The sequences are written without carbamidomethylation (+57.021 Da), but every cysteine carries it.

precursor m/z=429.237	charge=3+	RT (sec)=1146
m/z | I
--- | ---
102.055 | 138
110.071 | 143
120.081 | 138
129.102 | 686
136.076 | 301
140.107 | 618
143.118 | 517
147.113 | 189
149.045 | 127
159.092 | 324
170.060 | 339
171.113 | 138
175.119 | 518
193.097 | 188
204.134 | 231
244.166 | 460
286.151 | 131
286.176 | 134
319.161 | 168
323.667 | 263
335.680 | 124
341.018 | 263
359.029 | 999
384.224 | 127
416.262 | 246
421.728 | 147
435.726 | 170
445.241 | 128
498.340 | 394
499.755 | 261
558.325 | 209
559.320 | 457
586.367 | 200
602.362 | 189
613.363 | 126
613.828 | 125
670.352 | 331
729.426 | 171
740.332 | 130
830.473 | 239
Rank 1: RREEEGLQLR
Probability correct: 0.70
Runners-up: RREEEGIQLR 0.25
Assignments for the first candidate: 102.055 [E immonium], 175.119 [y1], 286.151 [b4++], 416.262 [y3], 435.726 [b7++], 499.755 [b8++], 586.367 [y5], 740.332 [b6-NH3]

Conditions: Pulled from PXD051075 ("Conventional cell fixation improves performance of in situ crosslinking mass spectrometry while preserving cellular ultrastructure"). Species listed for the study: Escherichia coli and Homo sapiens. The study tests whether pre-fixing cells with 4% formaldehyde, optionally followed by Triton X-100 permeabilization, preserves cell structure and improves in situ protein labeling and crosslinking for crosslinking mass spectrometry. These runs are monovalent NHS-ester labeling experiments in A549 lung carcinoma cells, comparing live cells with formaldehyde-fixed and fixed plus permeabilized cells, to measure the percent of the proteome labeled. Experimental condition: strain: A549; material: cells; treatment: 4% formaldehyde fixation; dose: 1 mM labeling reagent; time: 30 min labeling; medium: Ham's F-12K with 10% FBS. For digestion, trypsin was used. Acquisition: HCD on Orbitrap Eclipse.